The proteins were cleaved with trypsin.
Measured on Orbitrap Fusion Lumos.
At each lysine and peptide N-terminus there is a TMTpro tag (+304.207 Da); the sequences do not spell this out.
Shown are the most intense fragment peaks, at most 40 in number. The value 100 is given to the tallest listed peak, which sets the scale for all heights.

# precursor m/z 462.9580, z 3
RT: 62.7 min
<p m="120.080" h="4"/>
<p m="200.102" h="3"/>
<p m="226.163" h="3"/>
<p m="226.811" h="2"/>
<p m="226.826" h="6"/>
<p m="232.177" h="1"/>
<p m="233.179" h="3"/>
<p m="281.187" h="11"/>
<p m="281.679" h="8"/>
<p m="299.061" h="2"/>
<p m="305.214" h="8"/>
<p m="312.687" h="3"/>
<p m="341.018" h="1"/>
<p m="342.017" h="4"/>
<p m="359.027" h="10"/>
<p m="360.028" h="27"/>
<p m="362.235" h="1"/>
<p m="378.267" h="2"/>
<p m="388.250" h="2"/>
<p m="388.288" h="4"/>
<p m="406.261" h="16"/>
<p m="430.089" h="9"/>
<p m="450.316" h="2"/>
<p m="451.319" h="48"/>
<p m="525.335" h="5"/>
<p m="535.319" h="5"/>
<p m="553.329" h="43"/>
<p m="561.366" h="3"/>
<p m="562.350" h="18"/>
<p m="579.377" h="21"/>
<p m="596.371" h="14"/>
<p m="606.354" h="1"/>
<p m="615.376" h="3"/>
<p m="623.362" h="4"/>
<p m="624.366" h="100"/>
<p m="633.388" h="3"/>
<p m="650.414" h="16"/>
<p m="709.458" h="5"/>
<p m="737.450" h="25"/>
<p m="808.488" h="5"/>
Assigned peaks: [(451.319, "y1"), (226.163, "y1++"), (579.377, "y2"), (650.414, "y3"), (406.261, "b1"), (553.329, "b2"), (624.366, "b3"), (737.450, "b4"), (808.488, "b5"), (561.366, "y2-H2O"), (562.350, "y2-NH3"), (281.679, "y2-NH3++"), (633.388, "y3-NH3"), (535.319, "b2-H2O"), (606.354, "b3-H2O"), (378.267, "a1"), (525.335, "a2"), (596.371, "a3"), (709.458, "a4"), (200.102, "internal AQ"), (120.080, "F immonium"), (305.214, "cleaved tag")]
Sequence: TFALAQK, 99%
Chemical formula: C52[13C]14H109N11[15N]4O16 | Matched intensity: 79% | Stretches of unproven order: none